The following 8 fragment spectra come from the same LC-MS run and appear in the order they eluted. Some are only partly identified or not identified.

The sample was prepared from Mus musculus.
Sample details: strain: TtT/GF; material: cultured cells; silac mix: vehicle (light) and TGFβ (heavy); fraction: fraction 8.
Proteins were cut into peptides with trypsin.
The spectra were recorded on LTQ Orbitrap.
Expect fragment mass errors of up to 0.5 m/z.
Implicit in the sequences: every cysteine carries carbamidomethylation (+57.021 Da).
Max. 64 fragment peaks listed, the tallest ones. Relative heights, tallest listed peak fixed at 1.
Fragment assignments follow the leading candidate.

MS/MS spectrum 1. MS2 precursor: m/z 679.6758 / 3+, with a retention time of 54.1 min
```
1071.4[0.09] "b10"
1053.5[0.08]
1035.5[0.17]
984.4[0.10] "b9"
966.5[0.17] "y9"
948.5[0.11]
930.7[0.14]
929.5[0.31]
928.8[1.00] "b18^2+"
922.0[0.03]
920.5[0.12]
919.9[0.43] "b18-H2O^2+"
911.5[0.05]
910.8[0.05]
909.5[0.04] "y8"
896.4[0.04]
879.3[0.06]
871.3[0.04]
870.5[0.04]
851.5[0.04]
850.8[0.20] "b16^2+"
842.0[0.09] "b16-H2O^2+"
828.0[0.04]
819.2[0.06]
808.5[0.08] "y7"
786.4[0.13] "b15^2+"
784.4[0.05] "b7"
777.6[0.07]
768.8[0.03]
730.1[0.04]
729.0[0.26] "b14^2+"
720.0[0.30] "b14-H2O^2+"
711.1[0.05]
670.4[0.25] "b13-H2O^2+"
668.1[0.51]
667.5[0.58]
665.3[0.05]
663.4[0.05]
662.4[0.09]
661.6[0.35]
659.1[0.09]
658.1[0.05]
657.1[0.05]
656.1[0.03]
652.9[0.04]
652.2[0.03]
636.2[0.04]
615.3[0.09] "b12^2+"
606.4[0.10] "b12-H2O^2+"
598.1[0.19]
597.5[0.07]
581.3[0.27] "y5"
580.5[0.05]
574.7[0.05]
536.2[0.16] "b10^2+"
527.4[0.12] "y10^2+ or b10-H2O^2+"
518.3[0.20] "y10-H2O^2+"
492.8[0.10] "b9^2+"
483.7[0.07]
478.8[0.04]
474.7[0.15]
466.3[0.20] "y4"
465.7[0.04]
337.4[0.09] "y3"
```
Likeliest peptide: NLHQSGFSLSGTQVDEGVR[+6.0201]
Match confidence: 0.99
PTMs: a heavy SILAC label on R19; Bond coverage: 9 of 18; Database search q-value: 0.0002

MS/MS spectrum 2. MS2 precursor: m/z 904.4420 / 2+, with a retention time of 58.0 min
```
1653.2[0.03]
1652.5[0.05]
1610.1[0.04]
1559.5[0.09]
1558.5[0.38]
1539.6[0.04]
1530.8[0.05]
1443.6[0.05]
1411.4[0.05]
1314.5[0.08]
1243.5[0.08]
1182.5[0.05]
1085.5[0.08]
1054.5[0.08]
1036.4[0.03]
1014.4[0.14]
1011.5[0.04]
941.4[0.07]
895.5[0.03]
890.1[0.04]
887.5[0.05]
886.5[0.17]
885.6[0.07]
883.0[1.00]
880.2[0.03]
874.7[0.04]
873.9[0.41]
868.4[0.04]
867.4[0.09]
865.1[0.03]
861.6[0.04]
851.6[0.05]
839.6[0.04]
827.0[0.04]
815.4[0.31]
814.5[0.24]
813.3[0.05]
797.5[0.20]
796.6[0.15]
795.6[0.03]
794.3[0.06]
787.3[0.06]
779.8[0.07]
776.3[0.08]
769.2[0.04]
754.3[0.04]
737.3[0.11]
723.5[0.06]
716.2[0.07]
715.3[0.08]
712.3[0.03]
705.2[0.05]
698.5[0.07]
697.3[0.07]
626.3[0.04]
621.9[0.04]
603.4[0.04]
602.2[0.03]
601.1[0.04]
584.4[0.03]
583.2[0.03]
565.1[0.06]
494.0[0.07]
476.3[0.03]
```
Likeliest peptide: no confident match

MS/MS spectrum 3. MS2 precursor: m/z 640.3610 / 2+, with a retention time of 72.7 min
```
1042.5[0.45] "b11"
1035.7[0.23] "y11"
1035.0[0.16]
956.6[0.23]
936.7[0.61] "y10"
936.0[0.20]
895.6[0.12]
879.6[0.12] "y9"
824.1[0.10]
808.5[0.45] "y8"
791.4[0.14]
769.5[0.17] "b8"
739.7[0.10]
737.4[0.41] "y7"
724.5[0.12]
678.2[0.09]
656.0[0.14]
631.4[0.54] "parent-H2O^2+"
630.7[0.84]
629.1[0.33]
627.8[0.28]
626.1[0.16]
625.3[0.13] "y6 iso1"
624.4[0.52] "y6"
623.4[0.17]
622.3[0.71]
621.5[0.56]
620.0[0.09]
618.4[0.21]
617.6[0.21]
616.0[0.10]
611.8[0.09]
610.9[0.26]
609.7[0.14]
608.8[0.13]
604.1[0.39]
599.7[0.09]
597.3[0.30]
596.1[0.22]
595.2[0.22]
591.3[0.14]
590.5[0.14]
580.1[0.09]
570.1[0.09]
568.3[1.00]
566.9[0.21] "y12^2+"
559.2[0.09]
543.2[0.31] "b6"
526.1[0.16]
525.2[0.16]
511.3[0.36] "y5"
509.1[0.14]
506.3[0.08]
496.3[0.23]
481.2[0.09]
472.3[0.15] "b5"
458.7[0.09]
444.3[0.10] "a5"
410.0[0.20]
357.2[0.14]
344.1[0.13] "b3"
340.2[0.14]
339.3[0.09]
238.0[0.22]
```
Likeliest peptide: FPVGAALLTGDGR[+6.0201]
Match confidence: 0.99
PTMs: a heavy SILAC label on R13; Bond coverage: 9 of 12; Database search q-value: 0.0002

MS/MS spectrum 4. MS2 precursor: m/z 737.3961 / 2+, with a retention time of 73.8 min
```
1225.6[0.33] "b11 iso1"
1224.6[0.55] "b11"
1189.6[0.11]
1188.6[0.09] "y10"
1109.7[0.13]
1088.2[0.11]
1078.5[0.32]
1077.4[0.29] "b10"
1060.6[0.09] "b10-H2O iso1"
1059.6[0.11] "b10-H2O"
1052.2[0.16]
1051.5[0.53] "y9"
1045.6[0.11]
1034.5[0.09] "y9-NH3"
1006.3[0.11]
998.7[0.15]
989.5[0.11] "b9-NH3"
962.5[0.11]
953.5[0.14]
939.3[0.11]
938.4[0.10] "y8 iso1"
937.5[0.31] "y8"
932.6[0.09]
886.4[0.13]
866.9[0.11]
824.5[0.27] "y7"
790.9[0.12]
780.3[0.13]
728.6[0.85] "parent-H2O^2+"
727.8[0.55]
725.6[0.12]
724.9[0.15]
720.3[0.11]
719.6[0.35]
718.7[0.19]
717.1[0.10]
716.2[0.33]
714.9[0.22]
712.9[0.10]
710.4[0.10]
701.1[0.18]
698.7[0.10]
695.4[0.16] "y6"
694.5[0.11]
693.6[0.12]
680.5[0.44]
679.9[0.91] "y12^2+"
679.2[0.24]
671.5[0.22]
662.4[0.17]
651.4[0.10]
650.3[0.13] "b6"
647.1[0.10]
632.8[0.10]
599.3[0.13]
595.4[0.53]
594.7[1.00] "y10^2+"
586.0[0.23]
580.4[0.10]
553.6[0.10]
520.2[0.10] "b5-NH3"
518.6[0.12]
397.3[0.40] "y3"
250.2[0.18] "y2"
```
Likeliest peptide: DGIHNLENIAFPK[+6.0201]
Match confidence: 0.99
PTMs: a heavy SILAC label on K13; Bond coverage: 8 of 12; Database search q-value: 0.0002

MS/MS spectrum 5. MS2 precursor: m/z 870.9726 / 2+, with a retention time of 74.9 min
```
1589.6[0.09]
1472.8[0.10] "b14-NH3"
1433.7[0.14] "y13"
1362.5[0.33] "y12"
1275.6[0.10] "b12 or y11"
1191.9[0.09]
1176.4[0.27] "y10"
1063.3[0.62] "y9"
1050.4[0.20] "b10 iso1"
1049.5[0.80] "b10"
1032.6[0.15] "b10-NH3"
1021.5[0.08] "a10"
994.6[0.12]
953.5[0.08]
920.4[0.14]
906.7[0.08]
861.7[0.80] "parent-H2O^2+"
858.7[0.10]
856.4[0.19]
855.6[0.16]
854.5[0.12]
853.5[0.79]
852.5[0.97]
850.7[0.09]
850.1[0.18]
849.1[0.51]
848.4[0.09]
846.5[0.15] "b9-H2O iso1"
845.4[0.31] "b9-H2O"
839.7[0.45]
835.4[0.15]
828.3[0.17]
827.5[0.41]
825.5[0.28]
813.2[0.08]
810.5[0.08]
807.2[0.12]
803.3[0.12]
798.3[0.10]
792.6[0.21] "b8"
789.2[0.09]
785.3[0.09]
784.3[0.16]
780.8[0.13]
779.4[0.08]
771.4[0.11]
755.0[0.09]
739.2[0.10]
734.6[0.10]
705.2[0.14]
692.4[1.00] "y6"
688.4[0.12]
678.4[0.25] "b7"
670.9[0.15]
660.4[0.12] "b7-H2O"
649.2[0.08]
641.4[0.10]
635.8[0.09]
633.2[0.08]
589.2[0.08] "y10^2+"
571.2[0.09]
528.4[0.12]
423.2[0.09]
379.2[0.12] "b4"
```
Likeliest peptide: GHIASVLNAWPEDVVK[+6.0201]
Match confidence: 0.80

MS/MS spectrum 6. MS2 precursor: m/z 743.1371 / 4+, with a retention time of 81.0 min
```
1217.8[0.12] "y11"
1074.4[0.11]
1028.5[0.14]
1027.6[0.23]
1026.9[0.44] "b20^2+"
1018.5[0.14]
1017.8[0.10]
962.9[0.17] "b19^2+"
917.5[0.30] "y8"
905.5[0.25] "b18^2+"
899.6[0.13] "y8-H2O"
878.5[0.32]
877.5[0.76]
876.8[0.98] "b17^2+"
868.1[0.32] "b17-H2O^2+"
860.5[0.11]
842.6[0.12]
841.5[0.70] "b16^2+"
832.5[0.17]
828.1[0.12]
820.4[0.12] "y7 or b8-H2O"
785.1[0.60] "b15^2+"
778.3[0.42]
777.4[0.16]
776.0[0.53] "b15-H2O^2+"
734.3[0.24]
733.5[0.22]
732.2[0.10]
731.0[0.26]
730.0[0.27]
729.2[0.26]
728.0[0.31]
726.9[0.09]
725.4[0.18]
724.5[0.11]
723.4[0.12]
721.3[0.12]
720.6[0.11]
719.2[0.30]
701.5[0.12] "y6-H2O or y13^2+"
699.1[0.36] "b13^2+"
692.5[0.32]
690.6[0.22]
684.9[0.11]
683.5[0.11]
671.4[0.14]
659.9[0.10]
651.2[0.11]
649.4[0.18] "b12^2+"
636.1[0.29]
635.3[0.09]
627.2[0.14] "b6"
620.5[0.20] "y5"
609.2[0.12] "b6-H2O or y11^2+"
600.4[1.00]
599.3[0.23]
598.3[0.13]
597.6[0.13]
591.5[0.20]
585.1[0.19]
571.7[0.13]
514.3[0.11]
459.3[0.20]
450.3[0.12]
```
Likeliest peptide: FGGEHVPNSPFQVTALAGDQPTVQTPLR[+6.0201]
Match confidence: 0.99
PTMs: a heavy SILAC label on R28; Bond coverage: 10 of 27; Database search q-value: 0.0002

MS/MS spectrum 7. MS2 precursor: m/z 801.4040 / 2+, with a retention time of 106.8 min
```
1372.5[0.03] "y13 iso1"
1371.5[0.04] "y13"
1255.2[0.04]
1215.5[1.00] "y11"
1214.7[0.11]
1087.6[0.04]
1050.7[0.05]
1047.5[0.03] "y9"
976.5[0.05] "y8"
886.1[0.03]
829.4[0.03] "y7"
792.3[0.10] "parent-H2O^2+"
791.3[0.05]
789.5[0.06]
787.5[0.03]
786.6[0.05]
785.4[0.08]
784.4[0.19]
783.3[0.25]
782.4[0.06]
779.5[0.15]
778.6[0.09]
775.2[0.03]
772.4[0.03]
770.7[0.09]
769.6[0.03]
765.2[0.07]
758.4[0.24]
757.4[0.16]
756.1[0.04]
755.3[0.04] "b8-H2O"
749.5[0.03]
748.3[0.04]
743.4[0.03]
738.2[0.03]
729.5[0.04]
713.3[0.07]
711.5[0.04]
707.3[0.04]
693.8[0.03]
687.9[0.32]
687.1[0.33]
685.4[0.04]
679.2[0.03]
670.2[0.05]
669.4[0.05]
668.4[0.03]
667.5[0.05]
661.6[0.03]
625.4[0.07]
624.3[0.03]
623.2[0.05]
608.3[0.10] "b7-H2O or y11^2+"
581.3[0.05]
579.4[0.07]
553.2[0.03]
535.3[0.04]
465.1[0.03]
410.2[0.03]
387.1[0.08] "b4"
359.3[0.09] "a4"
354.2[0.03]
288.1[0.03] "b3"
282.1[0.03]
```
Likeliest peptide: MVGVPAAFDMMLTGR[+6.0201]
Match confidence: 0.50

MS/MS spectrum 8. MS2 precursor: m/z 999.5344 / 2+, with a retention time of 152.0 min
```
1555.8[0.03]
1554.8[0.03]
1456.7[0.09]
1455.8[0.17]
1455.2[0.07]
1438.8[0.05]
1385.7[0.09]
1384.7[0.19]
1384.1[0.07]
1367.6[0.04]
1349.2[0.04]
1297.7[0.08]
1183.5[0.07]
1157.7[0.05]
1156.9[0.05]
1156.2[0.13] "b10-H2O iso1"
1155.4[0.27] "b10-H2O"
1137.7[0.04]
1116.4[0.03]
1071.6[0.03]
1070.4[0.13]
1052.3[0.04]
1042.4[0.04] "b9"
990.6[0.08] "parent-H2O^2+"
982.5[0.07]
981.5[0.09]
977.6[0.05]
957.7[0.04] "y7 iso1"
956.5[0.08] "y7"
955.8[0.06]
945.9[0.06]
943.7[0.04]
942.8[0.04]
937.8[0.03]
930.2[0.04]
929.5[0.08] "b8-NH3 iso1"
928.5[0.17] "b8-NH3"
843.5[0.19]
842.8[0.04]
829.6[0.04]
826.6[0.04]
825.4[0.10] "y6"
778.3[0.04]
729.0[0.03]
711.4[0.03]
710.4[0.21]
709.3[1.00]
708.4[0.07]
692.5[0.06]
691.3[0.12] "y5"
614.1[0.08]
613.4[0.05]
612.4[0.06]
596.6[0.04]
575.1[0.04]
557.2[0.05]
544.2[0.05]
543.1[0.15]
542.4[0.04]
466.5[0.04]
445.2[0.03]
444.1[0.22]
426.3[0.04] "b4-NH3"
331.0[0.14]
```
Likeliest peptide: NWAAR[+6.0201]QPDPMK[+6.0201]FDYLK[+6.0201]
Match confidence: 0.30